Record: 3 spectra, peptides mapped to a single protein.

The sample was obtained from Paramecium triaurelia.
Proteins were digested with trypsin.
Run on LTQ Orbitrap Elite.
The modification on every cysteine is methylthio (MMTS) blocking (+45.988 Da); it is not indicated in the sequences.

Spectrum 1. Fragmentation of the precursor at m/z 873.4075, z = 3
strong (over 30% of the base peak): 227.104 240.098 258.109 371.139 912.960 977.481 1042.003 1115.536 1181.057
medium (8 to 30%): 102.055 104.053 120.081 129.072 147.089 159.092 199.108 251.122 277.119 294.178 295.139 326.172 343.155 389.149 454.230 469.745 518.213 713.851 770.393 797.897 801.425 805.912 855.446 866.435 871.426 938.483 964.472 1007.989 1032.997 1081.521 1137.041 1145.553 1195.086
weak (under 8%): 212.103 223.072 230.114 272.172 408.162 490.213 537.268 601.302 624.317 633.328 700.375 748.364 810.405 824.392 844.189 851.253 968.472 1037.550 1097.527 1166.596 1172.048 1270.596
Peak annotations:
- 624.317: y5
- 1270.596: y10
- 713.851: y11(2+) +R
- 770.393: y12(2+) +L
- 805.912: y13(2+) +A
- 855.446: y14(2+) +V
- 912.960: y15(2+) +D
- 977.481: y16(2+) +E
- 1042.003: y17(2+) +E
- 1115.536: y18(2+) +F
- 1181.057: y19(2+) +M
- 258.109: b2 +EQ
- 389.149: b3 +M
- 968.472: y16-H2O(2+)
- 1032.997: y17-H2O(2+)
- 1172.048: y19-H2O(2+)
- 240.098: b2-H2O
- 371.139: b3-H2O
- 518.213: b4-H2O
- 102.055: a1
- 230.114: a2
- 199.108: PE-CO internal
- 227.104: PE internal
- 277.119: FE internal
- 408.162: MFE internal
- 104.053: imm. M
- 120.081: imm. F
- 159.092: imm. W
Leading candidate: EQMFEEDVALRPEYAWSGWFK
Probability: 0.99

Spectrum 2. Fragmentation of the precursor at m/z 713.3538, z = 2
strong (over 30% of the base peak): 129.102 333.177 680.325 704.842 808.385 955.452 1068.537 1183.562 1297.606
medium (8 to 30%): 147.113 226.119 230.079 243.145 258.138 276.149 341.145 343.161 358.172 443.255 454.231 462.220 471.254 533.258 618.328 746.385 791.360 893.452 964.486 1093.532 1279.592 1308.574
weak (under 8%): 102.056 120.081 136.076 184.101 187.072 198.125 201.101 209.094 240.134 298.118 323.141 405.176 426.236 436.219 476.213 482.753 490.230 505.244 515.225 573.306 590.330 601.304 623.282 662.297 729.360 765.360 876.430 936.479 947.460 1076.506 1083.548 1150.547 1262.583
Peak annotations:
- 147.113: y1 +K
- 333.177: y3 +GE
- 462.220: y4 +E
- 533.258: y5 +A
- 680.325: y6 +F
- 808.385: y7 +Q
- 955.452: y8 +F
- 1068.537: y9 +L
- 1183.562: y10 +D
- 1297.606: y11 +N
- 243.145: b2 +KN
- 358.172: b3 +D
- 471.254: b4 +L
- 618.328: b5 +F
- 746.385: b6 +Q
- 893.452: b7 +F
- 964.486: b8 +A
- 482.753: b8(2+)
- 1093.532: b9 +E
- 1150.547: b10 +G
- 1279.592: b11 +E
- 129.102: y1-H2O
- 791.360: y7-NH3
- 226.119: b2-NH3
- 341.145: b3-NH3
- 454.231: b4-NH3
- 601.304: b5-NH3
- 729.360: b6-NH3
- 876.430: b7-NH3
- 947.460: b8-NH3
- 1076.506: b9-NH3
- 590.330: a5
- 704.842: p-NH3(2+)
- 187.072: EG internal
- 230.079: ND internal
- 343.161: NDL internal
- 405.176: FAEG internal
- 476.213: QFAE internal
- 490.230: NDLF internal
- 102.056: imm. E
- 120.081: imm. F
Leading candidate: KNDLFQFAEGEK
Probability: 0.99

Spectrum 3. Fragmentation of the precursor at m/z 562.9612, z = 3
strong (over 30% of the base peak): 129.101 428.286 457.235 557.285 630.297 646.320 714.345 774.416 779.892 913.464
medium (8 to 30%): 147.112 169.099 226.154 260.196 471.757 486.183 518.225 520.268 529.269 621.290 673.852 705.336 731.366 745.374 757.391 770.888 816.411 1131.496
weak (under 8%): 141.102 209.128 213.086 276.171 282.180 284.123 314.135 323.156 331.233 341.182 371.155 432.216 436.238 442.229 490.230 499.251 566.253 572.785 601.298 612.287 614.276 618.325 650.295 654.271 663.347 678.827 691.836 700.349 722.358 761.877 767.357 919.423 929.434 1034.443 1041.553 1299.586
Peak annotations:
- 147.112: y1 +K
- 260.196: y2 +I
- 331.233: y3 +A
- 428.286: y4 +P
- 745.374: y7 +DSD
- 816.411: y8 +A
- 913.464: y9 +P
- 457.235: y9(2+)
- 1041.553: y10 +K
- 673.852: y13(2+) +TGF
- 731.366: y14(2+) +D
- 779.892: y15(2+) +P
- 226.154: b2 +KP
- 341.182: b3 +D
- 442.229: b4 +T
- 499.251: b5 +G
- 646.320: b6 +F
- 774.416: b7 +K
- 436.238: b8(2+) +P
- 471.757: b9(2+) +A
- 529.269: b10(2+) +D
- 572.785: b11(2+) +S
- 630.297: b12(2+) +D
- 678.827: b13(2+) +P
- 714.345: b14(2+) +A
- 770.888: b15(2+) +I
- 129.101: y1-H2O
- 722.358: y14-H2O(2+)
- 209.128: b2-NH3
- 757.391: b7-NH3
- 520.268: b10-H2O(2+)
- 621.290: b12-H2O(2+)
- 705.336: b14-H2O(2+)
- 761.877: b15-H2O(2+)
- 618.325: a6
- 557.285: p-NH3(3+)
- 213.086: PD internal
- 276.171: FK internal
- 282.180: PAI internal
- 284.123: PAD internal
- 314.135: PDT internal
- 371.155: PDTG internal
- 486.183: PADSD internal
- 518.225: PDTGF internal
Leading candidate: KPDTGFKPADSDPAIK
Probability: 0.99

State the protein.
Uncharacterized protein (POCTA_138.1.T0090058, A0A8S1SCR8, Paramecium octaurelia).